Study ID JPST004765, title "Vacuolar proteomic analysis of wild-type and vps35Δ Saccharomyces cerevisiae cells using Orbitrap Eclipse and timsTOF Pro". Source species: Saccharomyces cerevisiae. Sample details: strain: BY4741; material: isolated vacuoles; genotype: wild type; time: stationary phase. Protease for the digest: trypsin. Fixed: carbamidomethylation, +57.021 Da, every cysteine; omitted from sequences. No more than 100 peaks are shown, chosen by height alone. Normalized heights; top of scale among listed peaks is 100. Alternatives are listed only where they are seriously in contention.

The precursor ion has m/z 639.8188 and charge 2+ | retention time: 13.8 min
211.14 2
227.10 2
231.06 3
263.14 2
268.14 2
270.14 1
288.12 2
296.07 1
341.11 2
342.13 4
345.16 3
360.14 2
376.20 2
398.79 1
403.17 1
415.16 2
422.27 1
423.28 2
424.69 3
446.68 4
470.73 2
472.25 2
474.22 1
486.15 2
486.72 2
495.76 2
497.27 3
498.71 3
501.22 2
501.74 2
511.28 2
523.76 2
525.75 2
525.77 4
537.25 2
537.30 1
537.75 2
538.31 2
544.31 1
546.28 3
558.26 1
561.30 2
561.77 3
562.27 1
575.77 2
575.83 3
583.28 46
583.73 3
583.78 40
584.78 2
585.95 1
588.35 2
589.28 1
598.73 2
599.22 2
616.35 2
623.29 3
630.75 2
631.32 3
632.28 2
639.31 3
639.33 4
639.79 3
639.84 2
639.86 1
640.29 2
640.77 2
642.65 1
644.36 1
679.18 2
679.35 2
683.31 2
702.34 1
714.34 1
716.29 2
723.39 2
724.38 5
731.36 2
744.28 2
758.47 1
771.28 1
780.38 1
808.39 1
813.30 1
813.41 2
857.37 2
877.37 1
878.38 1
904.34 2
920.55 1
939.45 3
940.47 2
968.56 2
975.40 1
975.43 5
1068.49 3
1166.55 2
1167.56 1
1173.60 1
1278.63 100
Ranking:
#1 IPEDTWDFKK (98%)
Chemical formula: C60H87N13O18 | Calculated mass: 1277.6292 Da | Precursor error: -4.8 ppm | Explained intensity: 55% | Bonds covered: 6 of 9 | Protein's organism: Saccharomyces cerevisiae | Observed mass: 1277.623 Da | Order not fixed by the main ion series: D4-T5, F8-K10
Peaks accounted for: 211.14 -> b2+, 342.13 -> internal PED, 422.27 -> y3+, 525.75 -> y8-H2O++, 537.30 -> y4+, 558.26 -> b9-NH3++, 583.28 -> y9++, 583.78 -> y9++ isotope, 631.32 -> precursor-NH3++, 723.39 -> y5+, 744.28 -> internal PEDTWD, 857.37 -> b7+, 939.45 -> y7+, 1068.49 -> y8+, 1278.63 -> precursor+